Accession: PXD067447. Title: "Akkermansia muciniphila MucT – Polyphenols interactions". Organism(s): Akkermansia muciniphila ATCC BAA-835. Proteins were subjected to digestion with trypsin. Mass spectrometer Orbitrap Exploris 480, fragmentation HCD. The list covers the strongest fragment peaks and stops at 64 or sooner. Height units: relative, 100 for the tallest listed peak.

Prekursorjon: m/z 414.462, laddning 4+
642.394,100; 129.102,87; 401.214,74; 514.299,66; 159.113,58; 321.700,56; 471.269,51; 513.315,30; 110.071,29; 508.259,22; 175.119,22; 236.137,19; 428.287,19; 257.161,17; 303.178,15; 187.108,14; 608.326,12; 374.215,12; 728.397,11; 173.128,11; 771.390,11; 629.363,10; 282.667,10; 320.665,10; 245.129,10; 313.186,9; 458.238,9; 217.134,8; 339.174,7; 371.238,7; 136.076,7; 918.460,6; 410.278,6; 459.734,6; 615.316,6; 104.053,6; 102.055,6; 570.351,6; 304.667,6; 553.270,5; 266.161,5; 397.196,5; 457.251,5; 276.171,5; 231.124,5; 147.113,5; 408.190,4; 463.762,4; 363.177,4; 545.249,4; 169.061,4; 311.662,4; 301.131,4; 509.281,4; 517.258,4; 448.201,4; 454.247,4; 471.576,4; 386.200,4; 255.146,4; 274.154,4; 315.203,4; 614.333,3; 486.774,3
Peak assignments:
- 175.12: y1 +R
- 303.18: y2 +Q
- 374.22: y3 +A
- 471.27: y4 +P
- 236.14: y4^2
- 608.33: y5 +H
- 304.67: y5^2
- 771.39: y6 +Y
- 386.20: y6^2
- 918.46: y7 +F
- 459.73: y7^2
- 508.26: y8^2 +P
- 339.17: y8^3
- 509.28: b4
- 255.15: b4^2
- 320.67: b5^2 +M
- 363.18: b3-H2O
- 311.66: b5-H2O^2
- 408.19: int PFY
- 448.20: int FYH
- 545.25: int PFYH
- 104.05: immonium M
- 110.07: immonium H
- 136.08: immonium Y
Peptide: DKHKMPFYHPAQR
Assignment confidence: 99%
Calculated mass: 1653.8198 Da
Likely interfering peptide: SVKLPER [z=2] - b2 187.11, b3 315.20, y3 401.21, b4 428.29, y4 514.30, y5 642.39